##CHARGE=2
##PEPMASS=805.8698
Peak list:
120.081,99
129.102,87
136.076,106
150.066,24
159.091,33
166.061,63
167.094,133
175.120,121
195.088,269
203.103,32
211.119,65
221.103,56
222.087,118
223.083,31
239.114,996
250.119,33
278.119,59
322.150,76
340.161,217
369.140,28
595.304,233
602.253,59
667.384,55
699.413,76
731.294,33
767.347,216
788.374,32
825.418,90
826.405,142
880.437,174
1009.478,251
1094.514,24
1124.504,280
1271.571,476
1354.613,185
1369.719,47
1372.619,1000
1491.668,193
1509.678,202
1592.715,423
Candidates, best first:
1) THTFDEIGDC(+57.02)FIR (prob. 0.99)
Monoisotopic mass: 1609.7195 Da | Mass error: +3.4 ppm | Matched intensity: 72% | From protein: Tricalbin (SMACR_02980, A0A8S8ZX74) | Residues: 981-993 | Species: Sordaria macrospora | Observed mass: 1609.725 Da | Order taken from the database: G8-D9, C10-I12
Fragment ions:
1372.619  y11
239.114  b2
1271.571  y10
1124.504  y9
1009.478  y8
595.304  y4
340.161  b3
767.347  y6
1509.678  y12
1491.668  y12-H2O
1354.613  y11-H2O
880.437  y7
175.120  y1
120.081  Imm-F
322.150  b3-H2O
211.119  a2
602.253  b5
221.103  b2-H2O
731.294  b6

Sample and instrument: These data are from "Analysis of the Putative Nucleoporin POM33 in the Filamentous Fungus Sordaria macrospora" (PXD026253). Source species: Sordaria macrospora. The sample: material: mycelium; medium: biomalt maize medium (BMM), liquid; time: 3 days growth; extract: anti-TagRFP-T pulldown, in-gel tryptic digest. The digesting enzyme was trypsin. Source instrument: Q Exactive HF. These are deconvoluted peaks, so an ion of higher charge, the precursor included, can appear at its 1+ m/z.